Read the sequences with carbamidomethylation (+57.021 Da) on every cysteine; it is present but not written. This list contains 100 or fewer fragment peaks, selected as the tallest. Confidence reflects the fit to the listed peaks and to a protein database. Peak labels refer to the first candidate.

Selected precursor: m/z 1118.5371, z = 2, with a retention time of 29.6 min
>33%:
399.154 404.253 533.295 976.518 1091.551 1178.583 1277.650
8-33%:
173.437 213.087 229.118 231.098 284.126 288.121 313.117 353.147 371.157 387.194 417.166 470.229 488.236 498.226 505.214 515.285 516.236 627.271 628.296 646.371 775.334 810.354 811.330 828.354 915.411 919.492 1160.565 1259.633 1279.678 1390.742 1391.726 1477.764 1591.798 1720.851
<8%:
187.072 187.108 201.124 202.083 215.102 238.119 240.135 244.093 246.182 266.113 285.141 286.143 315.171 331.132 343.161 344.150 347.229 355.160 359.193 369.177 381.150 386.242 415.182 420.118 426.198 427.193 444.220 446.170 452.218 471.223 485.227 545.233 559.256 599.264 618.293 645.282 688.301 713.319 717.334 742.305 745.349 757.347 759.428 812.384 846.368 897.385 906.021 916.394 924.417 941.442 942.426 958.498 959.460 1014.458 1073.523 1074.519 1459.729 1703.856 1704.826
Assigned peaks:
mz,ion
187.072,int AD
187.108,int VS
201.124,int SL
202.083,int NS
213.087,b2-H2O+
215.102,int DV
229.118,int VE
231.098,b2+
244.093,int EN
246.182,y2+
284.126,b3-H2O+
286.143,int ADV
288.121,int TAD
343.161,int VEN
347.229,y3+
386.242,y4-H2O+
399.154,b4-H2O+
404.253,y4+
415.182,int ADVE
417.166,b4+
420.118,int SN(deam)GC
446.170,int N(deam)GCI
488.236,a5+
498.226,b5-H2O+
515.285,y5-H2O+
516.236,b5+
533.295,y5+
627.271,b6-H2O+
645.282,b6+
646.371,y6+
742.305,b7-NH3+
828.354,b8-H2O+
846.368,b8+
919.492,y8+
941.442,b9-H2O+
942.426,b9-NH3+
958.498,y9-H2O+
959.460,y18-NH3++
976.518,y9+
1073.523,y10-H2O+
1074.519,y10-NH3+
1091.551,y10+
1160.565,y11-H2O+
1178.583,y11+
1259.633,y12-H2O+
1277.650,y12+
1390.742,y13+
1459.729,y14-H2O+
1477.764,y14+
1591.798,y15+
1703.856,y16-NH3+
1720.851,y16+
Peptide candidates:
- ETADVENSLVSN(deam)GCIIEGTVK - very high, 99%
Error: +0.9 ppm | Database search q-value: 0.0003 | Protein match: Glucose-1-phosphate adenylyltransferase, GlgD subunit (glgD, D5RDM0) | Residues the ladder does not order: E1-T2, A3-D4, C14-I15, V20-K21

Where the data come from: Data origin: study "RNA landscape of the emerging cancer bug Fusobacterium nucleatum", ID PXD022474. Sample species: Fusobacterium nucleatum subsp. nucleatum ATCC 23726. Sample details: strain: ATCC 23726. Proteins were proteolysed with trypsin. Spectra were recorded on Orbitrap Fusion using HCD fragmentation.